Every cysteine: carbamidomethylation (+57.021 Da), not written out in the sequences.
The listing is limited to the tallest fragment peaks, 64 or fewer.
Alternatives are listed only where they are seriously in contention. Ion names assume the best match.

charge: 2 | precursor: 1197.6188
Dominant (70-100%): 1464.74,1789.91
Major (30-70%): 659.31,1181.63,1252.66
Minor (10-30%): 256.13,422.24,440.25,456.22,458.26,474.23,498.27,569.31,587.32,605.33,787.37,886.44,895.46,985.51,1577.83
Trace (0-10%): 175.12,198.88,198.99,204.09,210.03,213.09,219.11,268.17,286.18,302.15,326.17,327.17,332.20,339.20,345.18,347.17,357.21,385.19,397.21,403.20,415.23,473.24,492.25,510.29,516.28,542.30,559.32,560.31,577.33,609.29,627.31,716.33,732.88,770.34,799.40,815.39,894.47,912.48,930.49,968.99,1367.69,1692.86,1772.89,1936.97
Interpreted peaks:
mz,ion
175.12,y1
213.09,internal PD
268.17,b3-H2O
286.18,b3
326.17,internal PDL
339.20,b4-H2O
347.17,y3
357.21,b4
397.21,internal LPDA
440.25,b5-H2O
458.26,b5
473.24,internal FPDL
577.33,a6
587.32,b6-H2O
605.33,b6
609.29,internal PDLPDA
659.31,y6
732.88,y14^2+
770.34,y7-NH3
787.37,y7
799.40,b8-H2O
886.44,y8
895.46,y17^2+
912.48,b9-H2O
930.49,b9
968.99,y18^2+
985.51,y9
1181.63,y11
1252.66,y12
1367.69,y13
1464.74,y14
1577.83,y15
1692.86,y16
1772.89,y17-NH3
1789.91,y17
1936.97,y18
First choice: AITATFPDLPDAPVVVQPSQGDR
Confidence: 99%
Modified residues: none
Molecular formula: C106H168N28O35
Theoretical neutral mass: 2393.2227 Da
Intensity explained: 74%
Species: Porites lobata
Neutral mass: 2393.223 Da

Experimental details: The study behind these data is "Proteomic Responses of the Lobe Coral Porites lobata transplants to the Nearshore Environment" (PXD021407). Biological source: Porites lobata. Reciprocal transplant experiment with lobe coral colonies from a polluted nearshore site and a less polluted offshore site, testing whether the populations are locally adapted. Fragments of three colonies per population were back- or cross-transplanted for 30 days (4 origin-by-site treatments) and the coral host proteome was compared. Experimental condition: material: coral fragment; extract: host S9 post-mitochondrial protein fraction, tryptic digest. Peptides were produced with trypsin as the protease. MS instrument: Q Exactive | fragmentation: HCD.